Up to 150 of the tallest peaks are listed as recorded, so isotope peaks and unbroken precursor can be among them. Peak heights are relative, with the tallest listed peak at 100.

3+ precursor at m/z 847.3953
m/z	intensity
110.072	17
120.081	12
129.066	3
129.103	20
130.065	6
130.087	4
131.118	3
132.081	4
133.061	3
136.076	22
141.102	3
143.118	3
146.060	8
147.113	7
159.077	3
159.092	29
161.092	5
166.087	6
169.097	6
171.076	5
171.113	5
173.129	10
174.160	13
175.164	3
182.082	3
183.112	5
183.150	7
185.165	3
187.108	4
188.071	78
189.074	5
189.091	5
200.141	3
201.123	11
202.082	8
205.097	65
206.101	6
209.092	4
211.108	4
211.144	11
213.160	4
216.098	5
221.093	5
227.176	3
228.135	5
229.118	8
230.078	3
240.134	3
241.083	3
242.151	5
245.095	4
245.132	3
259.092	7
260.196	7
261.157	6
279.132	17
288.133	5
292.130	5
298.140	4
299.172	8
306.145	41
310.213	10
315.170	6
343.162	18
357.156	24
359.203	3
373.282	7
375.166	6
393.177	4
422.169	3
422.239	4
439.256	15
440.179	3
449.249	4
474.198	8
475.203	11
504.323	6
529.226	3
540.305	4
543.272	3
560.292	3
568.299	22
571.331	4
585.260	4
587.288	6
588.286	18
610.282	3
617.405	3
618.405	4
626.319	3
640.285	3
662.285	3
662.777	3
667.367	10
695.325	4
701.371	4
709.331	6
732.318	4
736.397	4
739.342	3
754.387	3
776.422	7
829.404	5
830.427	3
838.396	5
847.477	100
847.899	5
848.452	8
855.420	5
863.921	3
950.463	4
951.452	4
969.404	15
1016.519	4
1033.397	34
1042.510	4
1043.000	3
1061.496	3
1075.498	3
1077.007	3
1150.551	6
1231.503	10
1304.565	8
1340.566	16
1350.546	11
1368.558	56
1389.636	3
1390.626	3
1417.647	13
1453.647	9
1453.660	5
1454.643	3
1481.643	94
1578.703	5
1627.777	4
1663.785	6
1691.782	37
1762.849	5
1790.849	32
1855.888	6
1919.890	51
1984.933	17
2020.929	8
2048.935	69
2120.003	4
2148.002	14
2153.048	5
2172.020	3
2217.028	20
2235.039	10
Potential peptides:
- M(+15.99)QNERENDPTHIPLVEEVSTW (98%)
Elemental formula: C108H166N30O39S | Matched intensity: 56% | Cleavages seen: 12 of 20 | Source protein: Ankyrin repeat, SAM and basic leucine zipper domain-containing protein 1 (Asz1, Q8VD46) | Position in protein: 426-446 | Species: Mus musculus | Specificity: one end was not made by the enzyme | Order not fixed by the main ion series: M1-D8, P9-T10
Peak assignments: imm. H = 110.072 | imm. W = 159.092 | internal VS-H2O = 169.097 | internal IP-CO = 183.150 | internal LV-CO = 185.165 | internal VS = 187.108 | internal VE-CO = 201.123 | internal ND-CO = 202.082 | y1 = 205.097 | y1 iso1 = 206.101 | internal VE-H2O = 211.108 | internal IP = 211.144 | internal LV = 213.160 | internal VE = 229.118 | internal ND = 230.078 | internal EE-H2O = 241.083 | internal EE = 259.092 | y2-H2O = 288.133 | y2 = 306.145 | internal PLV = 310.213 | y3-H2O = 375.166 | y3 = 393.177 | internal PLVE = 439.256 | internal PTHI = 449.249 | internal PLVEE = 568.299 | internal PLVEEV = 667.367 | y6-H2O = 732.318 | y13²⁺ = 754.387 | b16-H2O²⁺ = 951.452 | b8-CH4SO = 969.404 | b8 = 1033.397 | b10 = 1231.503 | b11-CH4SO = 1304.565 | a11 = 1340.566 | b11-H2O = 1350.546 | b11 = 1368.558 | b12-CH4SO = 1417.647 | a12 = 1453.647 | a12 iso1 = 1454.643 | b12 = 1481.643 | b13 = 1578.703 | b14-CH4SO = 1627.777 | a14 = 1663.785 | b14 = 1691.782 | a15 = 1762.849 | b15 = 1790.849 | b16-CH4SO = 1855.888 | b16 = 1919.890 | b17-CH4SO = 1984.933 | a17 = 2020.929 | b17 = 2048.935 | a18 = 2120.003 | b18 = 2148.002 | b19-H2O = 2217.028 | b19 = 2235.039

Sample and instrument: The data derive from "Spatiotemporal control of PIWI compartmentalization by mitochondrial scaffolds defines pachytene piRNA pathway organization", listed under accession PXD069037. Species: Mus musculus. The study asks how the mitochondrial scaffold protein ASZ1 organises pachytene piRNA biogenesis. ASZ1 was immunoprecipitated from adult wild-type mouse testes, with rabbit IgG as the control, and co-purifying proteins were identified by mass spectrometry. The sample: material: testis; genotype: wild type; time: adult; extract: immunoprecipitate. Digestion protease: trypsin. Mass spectrometer: Q Exactive. Processing: isotope clusters collapsed and converted to charge 1; other peaks left as measured.